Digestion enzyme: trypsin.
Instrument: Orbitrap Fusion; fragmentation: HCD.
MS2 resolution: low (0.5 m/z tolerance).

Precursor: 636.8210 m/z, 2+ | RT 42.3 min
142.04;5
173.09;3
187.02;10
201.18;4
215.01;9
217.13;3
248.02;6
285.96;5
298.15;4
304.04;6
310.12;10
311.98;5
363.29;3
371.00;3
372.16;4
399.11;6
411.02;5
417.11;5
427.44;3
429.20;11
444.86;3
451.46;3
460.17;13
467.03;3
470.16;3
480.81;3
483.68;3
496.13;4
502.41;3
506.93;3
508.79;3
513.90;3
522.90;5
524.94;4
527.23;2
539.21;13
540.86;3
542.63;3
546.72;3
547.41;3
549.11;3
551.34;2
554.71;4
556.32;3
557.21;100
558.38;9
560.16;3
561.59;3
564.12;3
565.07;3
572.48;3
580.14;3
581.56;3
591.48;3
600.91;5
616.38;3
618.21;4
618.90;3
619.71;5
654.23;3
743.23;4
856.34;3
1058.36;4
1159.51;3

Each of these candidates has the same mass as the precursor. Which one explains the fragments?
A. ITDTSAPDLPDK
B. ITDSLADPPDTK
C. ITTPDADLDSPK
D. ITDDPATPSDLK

B (ITDSLADPPDTK). Ion types: b and y; matched: 4 for A, 14 for B, 4 for C and 6 for D.

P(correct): 0.99
Peaks accounted for: 557.21: y5; 539.21: y5-H2O; 460.17: y4; 429.20: y8(2+); 187.02: a2; 558.38: y5 M+1; 215.01: b2; 399.11: b4-H2O; 248.02: y2; 417.11: b4; 311.98: b3-H2O; 743.23: y7; 1058.36: y10; 654.23: y6-H2O; 856.34: y8; 580.14: y11(2+); 1159.51: y11